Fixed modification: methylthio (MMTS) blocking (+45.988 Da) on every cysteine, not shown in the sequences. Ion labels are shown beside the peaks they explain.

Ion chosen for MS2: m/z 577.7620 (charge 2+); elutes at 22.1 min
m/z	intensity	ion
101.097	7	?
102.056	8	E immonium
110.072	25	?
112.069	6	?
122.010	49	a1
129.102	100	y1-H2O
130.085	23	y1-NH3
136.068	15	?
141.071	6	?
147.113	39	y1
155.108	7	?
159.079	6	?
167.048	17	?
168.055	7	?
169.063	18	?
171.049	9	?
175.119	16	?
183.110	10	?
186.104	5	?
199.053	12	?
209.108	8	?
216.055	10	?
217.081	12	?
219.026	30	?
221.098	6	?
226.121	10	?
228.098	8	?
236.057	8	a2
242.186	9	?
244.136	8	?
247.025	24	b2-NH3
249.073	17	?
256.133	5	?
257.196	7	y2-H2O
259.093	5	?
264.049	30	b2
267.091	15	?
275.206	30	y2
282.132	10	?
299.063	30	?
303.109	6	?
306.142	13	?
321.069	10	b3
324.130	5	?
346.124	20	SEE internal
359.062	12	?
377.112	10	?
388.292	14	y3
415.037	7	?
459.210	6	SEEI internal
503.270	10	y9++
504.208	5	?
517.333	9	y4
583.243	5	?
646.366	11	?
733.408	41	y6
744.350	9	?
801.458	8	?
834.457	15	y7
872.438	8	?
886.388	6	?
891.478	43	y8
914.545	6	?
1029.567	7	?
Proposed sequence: CNGTSEEIKK (very strong)
Mods: only the fixed ones | Monoisotopic mass: 1153.5107 Da | Matched intensity: 51% | Observed mass: 1153.509 Da

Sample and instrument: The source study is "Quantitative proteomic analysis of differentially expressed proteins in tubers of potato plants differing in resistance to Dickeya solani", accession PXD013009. Sample organism: Solanum tuberosum. Recorded for this sample: material: tuber tissue. Enzyme used for proteolysis: trypsin. MS/MS acquired on Q Exactive.